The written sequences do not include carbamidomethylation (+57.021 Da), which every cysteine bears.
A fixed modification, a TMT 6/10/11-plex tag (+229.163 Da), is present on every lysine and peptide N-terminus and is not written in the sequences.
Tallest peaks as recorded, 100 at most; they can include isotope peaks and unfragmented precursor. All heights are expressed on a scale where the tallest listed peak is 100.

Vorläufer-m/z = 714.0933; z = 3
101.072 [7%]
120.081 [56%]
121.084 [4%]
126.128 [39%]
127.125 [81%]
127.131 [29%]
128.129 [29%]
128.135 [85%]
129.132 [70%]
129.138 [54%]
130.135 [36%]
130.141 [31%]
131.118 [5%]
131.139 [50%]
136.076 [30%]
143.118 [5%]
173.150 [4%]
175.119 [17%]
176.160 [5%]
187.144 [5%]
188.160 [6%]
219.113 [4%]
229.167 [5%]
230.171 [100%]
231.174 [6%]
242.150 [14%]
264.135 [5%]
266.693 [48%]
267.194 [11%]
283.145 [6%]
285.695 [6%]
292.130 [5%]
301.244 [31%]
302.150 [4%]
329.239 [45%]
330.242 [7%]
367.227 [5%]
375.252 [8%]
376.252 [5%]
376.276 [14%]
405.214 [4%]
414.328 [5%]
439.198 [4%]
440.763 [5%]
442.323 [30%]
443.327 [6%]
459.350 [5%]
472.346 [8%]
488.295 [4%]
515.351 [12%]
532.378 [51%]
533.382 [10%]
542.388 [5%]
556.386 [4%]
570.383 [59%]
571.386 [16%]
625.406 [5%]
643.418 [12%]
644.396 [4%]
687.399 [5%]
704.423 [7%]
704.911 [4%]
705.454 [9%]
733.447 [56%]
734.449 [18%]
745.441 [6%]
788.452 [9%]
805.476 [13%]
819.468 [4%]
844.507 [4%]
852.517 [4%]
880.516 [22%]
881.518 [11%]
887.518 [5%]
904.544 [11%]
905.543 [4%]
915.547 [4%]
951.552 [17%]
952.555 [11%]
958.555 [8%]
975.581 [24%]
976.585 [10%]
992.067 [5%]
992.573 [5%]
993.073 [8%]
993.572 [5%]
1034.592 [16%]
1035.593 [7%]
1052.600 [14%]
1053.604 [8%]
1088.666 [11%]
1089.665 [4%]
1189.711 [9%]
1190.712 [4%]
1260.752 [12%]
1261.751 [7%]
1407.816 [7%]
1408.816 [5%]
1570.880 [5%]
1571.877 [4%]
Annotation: y1 376.276; y7 904.544; y8 975.581; y8++ 488.295; y9 1088.666; y10 1189.711; y11 1260.752; y12 1407.816; y12++ 704.423; y13 1570.880; b1 329.239; b2 442.323; b3 570.383; b4 733.447; b5 880.516; b6 951.552; b7 1052.600; y7-NH3 887.518; y8-NH3 958.555; b7-H2O 1034.592; a1 301.244; a2 414.328; a3 542.388; a4 705.454; internal FA 219.113; internal IQ 242.150; internal QY-CO 264.135; internal QY 292.130; internal IQY 405.214; internal QYF 439.198; imm. Q 101.072; imm. F 120.081; imm. Y 136.076; tag ion 230.171; tag reporter 126.128; tag reporter 127.125; tag reporter 127.131; tag reporter 128.129; tag reporter 128.135; tag reporter 129.132; tag reporter 129.138; tag reporter 130.135; tag reporter 130.141; tag reporter 131.139; imm. F 13C 121.084; tag ion 13C 231.174; b1 13C 330.242; b2 13C 443.327; b3 13C 571.386; b4 13C 734.449; b5 13C 881.518; y7 13C 905.543; b6 13C 952.555; y8 13C 976.585; b7-H2O 13C 1035.593; b7 13C 1053.604; y9 13C 1089.665; y10 13C 1190.712; y11 13C 1261.751; y12 13C 1408.816; y13 13C 1571.877
Sequence: VIQYFATIAATGDLAK - very likely
PTMs: only the fixed ones | Chemical formula: C94[13C]8H164N20[15N]2O27 | Theoretical neutral mass: 2139.2345 Da | Precursor mass error: +11.0 ppm | Matched intensity: 79% | Bond coverage: 10 of 15 | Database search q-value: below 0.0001 | Protein: Myosin-3 (Myh3, P13541) | Protein positions: 192-207 | Residues the ladder does not order: A10-A15

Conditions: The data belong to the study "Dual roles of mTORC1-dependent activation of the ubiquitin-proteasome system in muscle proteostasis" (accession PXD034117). organism=Mus musculus. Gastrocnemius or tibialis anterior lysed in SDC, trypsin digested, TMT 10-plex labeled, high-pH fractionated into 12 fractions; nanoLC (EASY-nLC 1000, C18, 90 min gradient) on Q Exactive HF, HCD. Conditions of this sample: material: skeletal muscle. Proteins were proteolysed with trypsin. Instrument = Q Exactive HF.